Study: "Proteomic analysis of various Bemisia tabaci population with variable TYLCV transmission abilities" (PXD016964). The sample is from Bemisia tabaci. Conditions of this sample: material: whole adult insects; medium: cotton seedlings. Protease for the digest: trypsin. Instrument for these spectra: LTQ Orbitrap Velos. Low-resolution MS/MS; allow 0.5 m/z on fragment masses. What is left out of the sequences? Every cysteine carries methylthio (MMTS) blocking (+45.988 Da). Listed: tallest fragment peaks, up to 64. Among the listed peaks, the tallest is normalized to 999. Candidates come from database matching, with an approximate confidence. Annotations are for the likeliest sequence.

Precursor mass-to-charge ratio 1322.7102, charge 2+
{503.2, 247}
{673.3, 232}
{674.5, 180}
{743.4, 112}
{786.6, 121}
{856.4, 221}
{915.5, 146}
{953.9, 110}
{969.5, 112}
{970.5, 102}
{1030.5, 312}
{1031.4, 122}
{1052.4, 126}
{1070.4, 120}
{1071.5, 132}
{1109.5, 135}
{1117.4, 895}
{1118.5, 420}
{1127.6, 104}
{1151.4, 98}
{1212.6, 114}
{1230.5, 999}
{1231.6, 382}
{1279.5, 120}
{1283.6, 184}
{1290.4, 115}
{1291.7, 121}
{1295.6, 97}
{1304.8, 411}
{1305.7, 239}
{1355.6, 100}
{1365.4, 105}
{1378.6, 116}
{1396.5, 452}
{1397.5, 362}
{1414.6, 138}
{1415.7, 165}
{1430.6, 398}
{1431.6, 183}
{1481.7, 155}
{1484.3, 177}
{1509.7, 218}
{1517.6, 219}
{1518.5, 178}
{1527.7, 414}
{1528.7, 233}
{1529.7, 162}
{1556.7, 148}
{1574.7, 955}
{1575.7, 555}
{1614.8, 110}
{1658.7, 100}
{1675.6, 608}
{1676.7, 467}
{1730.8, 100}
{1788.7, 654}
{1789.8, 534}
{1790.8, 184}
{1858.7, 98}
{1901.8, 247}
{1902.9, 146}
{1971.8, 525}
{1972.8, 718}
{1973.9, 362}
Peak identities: y4 (503.2), y6 (673.3), y7 (786.6), y8 (915.5), y9 (1030.5), y10 (1117.4), y11 (1230.5), y13 (1430.6), y14 (1517.6), y15 (1574.7), y16 (1675.6), y17 (1788.7), y18 (1901.8), y19 (1972.8), b7 (743.4), b8 (856.4), b9 (969.5), b10 (1070.4), b11 (1127.6), b14 (1414.6), b15 (1527.7), b16 (1614.8), b18 (1858.7), b19 (1971.8), y15-H2O (1556.7), y16-NH3 (1658.7), b10-H2O (1052.4), b11-H2O (1109.5), b15-H2O (1509.7), y11-H2O or y23-H2O²⁺ (1212.6), y9+i (1031.4), y10+i (1118.5), y11+i (1231.6), y13+i (1431.6), y14+i (1518.5), b15+i (1528.7), y15+i (1575.7), y16+i (1676.7), y17+i (1789.8), y18+i (1902.9), y19+i (1973.9)
Leading candidate: AMLQDLAILTGSTVISDEIGLNIEK
ID confidence: 0.99
Mods: none; Chemical formula: C115H198N28O40S; Theoretical neutral mass: 2643.4041 Da; Matched intensity: 77%; Backbone bonds with an ion: 14 of 24; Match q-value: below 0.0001; Source protein: Chaperonin GroEL (A0A7S5LJV6); Position in protein: 287-311; Taxon: Bemisia tabaci; Neutral mass: 2643.406 Da; Order not fixed by the main ion series: A1-L6, T13-V14, G20-L21, N22-K25